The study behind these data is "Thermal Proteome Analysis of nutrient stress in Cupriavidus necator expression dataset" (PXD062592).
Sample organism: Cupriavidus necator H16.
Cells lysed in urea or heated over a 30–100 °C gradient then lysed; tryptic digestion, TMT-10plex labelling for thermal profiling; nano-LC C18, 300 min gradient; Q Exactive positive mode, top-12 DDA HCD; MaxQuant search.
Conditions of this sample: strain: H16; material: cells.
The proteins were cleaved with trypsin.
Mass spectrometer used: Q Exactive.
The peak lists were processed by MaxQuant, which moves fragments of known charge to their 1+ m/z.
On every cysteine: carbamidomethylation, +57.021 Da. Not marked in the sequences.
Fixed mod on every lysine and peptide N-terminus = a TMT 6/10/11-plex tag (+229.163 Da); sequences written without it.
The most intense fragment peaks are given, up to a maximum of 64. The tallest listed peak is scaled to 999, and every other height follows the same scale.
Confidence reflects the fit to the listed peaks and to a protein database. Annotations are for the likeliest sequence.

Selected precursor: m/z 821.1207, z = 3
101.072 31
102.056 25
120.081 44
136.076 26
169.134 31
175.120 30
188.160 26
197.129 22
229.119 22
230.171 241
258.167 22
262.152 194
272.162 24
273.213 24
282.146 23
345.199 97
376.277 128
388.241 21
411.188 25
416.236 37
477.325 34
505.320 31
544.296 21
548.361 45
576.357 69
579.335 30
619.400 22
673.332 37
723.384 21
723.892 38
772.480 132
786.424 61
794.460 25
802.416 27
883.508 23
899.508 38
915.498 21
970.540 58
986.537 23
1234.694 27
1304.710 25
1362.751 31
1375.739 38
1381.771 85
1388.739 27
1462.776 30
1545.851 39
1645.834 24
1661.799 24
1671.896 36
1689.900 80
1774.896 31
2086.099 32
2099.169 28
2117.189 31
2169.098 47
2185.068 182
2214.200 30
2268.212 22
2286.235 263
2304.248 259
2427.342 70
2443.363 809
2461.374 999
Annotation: none
Call: no peptide assigned